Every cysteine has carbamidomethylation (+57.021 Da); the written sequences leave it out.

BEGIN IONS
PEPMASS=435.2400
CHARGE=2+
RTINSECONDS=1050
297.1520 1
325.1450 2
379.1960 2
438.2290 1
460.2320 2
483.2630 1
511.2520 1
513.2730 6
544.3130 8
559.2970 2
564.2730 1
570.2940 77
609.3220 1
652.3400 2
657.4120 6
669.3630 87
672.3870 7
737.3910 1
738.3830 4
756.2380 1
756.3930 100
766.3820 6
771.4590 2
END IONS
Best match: LSVM(+15.99)LYK
ID confidence: very likely, 95%
Next best: none close
Mods: oxidation on M4
Error: -8.5 ppm
Explained intensity: 84%
Cleavages seen: 3 of 6
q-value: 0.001
Protein: Uncharacterized protein (PDIGIT_LOCUS13307, A0A9W4USG3)
Residues: 244-250
Organism: Periconia digitata
Peaks accounted for:
570.2940,y4
669.3630,y5
756.3930,y6
652.3400,y5-NH3
738.3830,y6-H2O

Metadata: The sample was prepared from Periconia digitata. The sample: strain: Y3 (CNCM I-4278); material: mycelium. Digestion: trypsin. The instrument in this experiment was timsTOF Pro.